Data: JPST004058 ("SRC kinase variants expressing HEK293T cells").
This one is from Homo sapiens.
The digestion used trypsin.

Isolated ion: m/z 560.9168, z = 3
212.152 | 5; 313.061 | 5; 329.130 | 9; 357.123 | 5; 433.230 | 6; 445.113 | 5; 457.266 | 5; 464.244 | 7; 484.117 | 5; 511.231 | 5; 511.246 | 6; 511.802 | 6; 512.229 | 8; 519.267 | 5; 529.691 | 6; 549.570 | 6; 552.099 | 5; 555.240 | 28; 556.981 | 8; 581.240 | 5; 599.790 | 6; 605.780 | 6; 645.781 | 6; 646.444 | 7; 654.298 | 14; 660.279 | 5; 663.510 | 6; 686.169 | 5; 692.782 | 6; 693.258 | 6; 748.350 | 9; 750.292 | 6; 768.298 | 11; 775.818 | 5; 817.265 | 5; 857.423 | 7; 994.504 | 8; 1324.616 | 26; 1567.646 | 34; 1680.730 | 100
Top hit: LY[Phospho]NSEESRPYTNK
Reliability: firm
PTMs: phosphorylation on Y2; Formula: C69H106N19O28P; Calculated mass: 1679.7192 Da; Intensity explained: 60%; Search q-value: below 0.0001; Protein match: Cyclin-dependent kinase 12 (CDK12, Q9NYV4); Stretches of unproven order: S4-E5, S7-Y10, T11-K13
Fragment matches:
1680.730,precursor
1567.646,y12
555.240,precursor-NH3³⁺
1324.616,y11
654.298,y11-NH3²⁺
329.130,a2
994.504,y8
433.230,y7²⁺
605.780,y10²⁺
445.113,int Y[Phospho]NS
660.279,b10²⁺
775.818,y12-NH3²⁺
357.123,b2